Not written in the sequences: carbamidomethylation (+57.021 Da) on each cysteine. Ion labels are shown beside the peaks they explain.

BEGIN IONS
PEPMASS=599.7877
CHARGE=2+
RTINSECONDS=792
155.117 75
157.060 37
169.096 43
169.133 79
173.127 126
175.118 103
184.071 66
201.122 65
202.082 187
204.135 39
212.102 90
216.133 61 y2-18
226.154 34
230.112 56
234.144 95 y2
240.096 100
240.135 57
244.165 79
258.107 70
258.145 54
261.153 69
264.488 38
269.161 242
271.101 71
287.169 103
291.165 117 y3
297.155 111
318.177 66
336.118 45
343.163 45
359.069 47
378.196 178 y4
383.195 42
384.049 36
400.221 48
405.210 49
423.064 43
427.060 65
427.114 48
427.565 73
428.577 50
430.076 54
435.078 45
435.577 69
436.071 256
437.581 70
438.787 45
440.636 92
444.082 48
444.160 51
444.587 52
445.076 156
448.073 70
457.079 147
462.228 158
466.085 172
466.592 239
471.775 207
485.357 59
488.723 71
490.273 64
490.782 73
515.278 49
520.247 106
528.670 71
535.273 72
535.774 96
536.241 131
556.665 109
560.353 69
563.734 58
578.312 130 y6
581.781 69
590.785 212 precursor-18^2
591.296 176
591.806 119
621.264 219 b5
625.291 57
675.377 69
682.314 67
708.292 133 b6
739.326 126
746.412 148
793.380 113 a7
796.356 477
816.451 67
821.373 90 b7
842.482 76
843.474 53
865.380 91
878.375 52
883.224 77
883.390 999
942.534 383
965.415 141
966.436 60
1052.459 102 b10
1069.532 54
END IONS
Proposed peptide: GREYDSISGSK
How sure: 90%
Calculated monoisotopic mass: 1197.5626 Da; Error: -1.4 ppm; Intensity explained: 14%; Source protein: Heterogeneous nuclear ribonucleoprotein R-like isoform X1 (LOC104213308, A0A1U7VGV6); Measured neutral mass: 1197.561 Da; Order not shown by the fragments: G1-D5

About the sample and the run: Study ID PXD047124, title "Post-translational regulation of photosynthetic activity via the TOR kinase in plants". Organism of origin: Nicotiana benthamiana. Recorded for this sample: material: leaf; treatment: AZD-8055 (TOR inhibitor); dose: 10 µM. For digestion, trypsin was used. Instrument: Q Exactive, HCD.